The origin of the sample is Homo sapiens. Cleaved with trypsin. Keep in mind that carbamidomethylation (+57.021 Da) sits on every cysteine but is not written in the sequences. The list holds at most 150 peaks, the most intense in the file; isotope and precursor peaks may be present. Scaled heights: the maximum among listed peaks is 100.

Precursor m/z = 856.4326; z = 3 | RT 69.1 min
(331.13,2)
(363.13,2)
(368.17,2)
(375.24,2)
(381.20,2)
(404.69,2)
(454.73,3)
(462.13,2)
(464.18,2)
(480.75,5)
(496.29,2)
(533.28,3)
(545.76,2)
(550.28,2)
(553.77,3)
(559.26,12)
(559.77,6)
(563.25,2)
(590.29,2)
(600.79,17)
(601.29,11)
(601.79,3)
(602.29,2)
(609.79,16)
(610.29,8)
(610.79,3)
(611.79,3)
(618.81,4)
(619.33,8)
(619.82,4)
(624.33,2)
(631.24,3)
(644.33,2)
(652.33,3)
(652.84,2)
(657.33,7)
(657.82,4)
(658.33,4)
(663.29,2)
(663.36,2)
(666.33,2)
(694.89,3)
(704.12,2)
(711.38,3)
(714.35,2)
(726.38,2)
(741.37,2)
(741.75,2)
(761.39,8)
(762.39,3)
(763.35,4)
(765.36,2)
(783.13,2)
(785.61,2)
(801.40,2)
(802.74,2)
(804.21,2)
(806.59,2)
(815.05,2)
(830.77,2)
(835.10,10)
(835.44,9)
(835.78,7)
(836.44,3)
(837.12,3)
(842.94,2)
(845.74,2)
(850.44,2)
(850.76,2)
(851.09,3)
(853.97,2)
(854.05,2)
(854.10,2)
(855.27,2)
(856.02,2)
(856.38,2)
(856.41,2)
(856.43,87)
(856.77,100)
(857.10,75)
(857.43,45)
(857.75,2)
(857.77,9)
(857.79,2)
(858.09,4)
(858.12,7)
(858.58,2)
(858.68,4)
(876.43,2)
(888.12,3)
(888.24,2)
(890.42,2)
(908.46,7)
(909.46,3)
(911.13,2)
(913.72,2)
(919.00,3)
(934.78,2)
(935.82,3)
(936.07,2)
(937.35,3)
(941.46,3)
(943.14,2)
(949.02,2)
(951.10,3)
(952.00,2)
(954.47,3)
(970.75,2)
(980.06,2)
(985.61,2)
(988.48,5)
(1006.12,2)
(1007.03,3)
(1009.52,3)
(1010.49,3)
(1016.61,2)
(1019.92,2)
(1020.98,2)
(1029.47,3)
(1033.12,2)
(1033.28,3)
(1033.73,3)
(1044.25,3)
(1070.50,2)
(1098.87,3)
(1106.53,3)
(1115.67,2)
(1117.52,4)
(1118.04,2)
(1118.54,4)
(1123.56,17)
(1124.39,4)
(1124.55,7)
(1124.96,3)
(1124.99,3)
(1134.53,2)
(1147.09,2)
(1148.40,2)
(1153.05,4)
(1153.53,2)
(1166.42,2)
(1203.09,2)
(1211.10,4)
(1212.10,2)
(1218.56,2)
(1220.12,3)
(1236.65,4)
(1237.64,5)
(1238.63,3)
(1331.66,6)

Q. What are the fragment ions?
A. 624.33 -> y5, 761.39 -> y6, 381.20 -> y6++, 908.46 -> y7, 454.73 -> y7++, 1009.52 -> y8, 1123.56 -> y9, 1236.65 -> y10, 618.81 -> y10++, 363.13 -> b3, 988.48 -> b8, 1117.52 -> b9, 559.26 -> b9++, 1218.56 -> b10, 609.79 -> b10++, 1331.66 -> b11, 666.33 -> b11++, 1118.04 -> b18++, 1211.10 -> b20++, 1106.53 -> y9-NH3, 553.77 -> y9-NH3++, 600.79 -> b10-H2O++, 657.33 -> b11-H2O++, 657.82 -> b11-NH3++, 714.35 -> b12-NH3++, 1153.05 -> b19-NH3++, 835.10 -> precursor-CH4SO+++, 850.44 -> precursor-H2O+++, 850.76 -> precursor-NH3+++, 856.43 -> precursor+++, 559.77 -> b9++ isotope, 601.29 -> b10-H2O++ isotope, 601.79 -> b10-H2O++ 2nd isotope, 602.29 -> b10-H2O++ 3rd isotope, 610.29 -> b10++ isotope, 610.79 -> b10++ 2nd isotope, 762.39 -> y6 isotope, 835.44 -> precursor-CH4SO+++ isotope, 851.09 -> precursor-NH3+++ isotope, 856.77 -> precursor+++ isotope, 857.10 -> precursor+++ 2nd isotope, 857.43 -> precursor+++ 3rd isotope, 909.46 -> y7 isotope, 1118.54 -> b18++ isotope, 1124.55 -> y9 isotope

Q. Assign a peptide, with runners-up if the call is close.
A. M[Oxidation]SQLERNIETIINTFHQYSVK - 99%

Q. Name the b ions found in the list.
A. b3, b8, b9, b10, b11, b18 and b20.

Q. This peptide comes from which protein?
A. Protein S100-A9 (S100A9, P06702), residues 5 to 25.

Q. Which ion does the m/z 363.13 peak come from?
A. m/z 363.13 represents b3, namely the first 3 residues (MSQ), charge 1+.

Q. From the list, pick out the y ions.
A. y5, y6, y7, y8, y9 and y10.